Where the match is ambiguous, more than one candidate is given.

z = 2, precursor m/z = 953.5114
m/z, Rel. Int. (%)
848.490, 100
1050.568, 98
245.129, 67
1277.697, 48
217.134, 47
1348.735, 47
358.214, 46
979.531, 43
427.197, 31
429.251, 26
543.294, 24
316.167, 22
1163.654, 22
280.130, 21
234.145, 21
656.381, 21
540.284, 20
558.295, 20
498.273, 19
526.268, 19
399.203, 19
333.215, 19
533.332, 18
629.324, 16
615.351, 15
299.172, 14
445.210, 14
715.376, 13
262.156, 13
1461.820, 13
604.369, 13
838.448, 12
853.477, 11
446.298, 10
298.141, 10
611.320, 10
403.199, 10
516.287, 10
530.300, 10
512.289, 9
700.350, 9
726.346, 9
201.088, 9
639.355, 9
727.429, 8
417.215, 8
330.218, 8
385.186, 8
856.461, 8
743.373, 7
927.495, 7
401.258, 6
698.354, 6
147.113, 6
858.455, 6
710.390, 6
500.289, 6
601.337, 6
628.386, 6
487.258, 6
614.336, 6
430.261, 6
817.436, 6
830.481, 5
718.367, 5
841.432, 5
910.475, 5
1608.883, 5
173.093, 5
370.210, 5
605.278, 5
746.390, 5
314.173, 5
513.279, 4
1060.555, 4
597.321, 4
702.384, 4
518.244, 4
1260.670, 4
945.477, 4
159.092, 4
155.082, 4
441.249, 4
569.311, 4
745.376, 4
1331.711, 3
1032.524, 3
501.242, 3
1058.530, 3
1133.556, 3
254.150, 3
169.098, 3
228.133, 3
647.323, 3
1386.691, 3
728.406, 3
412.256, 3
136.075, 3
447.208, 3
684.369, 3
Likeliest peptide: EAPFLANIAMPFASIVSK [near certain]
Molecular formula: C89H140N20O24S | Calculated mass: 1905.0070 Da | Precursor error: +0.7 ppm | Matched intensity: 78% | Backbone bonds with an ion: 15 of 17 | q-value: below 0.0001 | Neutral mass: 1905.008 Da
Ion assignments:
* 147.113 = y1
* 234.145 = y2
* 333.215 = y3
* 446.298 = y4
* 533.332 = y5
* 604.369 = y6
* 848.490 = y8
* 979.531 = y9
* 1050.568 = y10
* 1163.654 = y11
* 1277.697 = y12
* 639.355 = y12²⁺
* 1348.735 = y13
* 1461.820 = y14
* 1608.883 = y15
* 853.477 = y16²⁺
* 201.088 = b2
* 298.141 = b3
* 445.210 = b4
* 558.295 = b5
* 743.373 = b7
* 856.461 = b8
* 927.495 = b9
* 1058.530 = b10
* 830.481 = y8-H2O
* 1260.670 = y12-NH3
* 1331.711 = y13-NH3
* 280.130 = b3-H2O
* 427.197 = b4-H2O
* 540.284 = b5-H2O
* 611.320 = b6-H2O
* 726.346 = b7-NH3
* 838.448 = b8-H2O
* 910.475 = b9-NH3
* 173.093 = a2
* 417.215 = a4
* 530.300 = a5
* 715.376 = a7
* 169.098 = internal AP
* 217.134 = internal PF-CO
* 228.133 = internal NI
* 245.129 = internal PF
* 299.172 = internal LAN
* 316.167 = internal APF
* 358.214 = internal PFL
* 370.210 = internal ANIA
* 403.199 = internal PFAS
* 412.256 = internal LANI
* 429.251 = internal APFL
* 447.208 = internal AMPF
* 516.287 = internal PFASI
* 543.294 = internal PFLAN
* 615.351 = internal PFASIV
* 656.381 = internal PFLANI

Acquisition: The sample was digested using trypsin. Spectrometer: Q Exactive.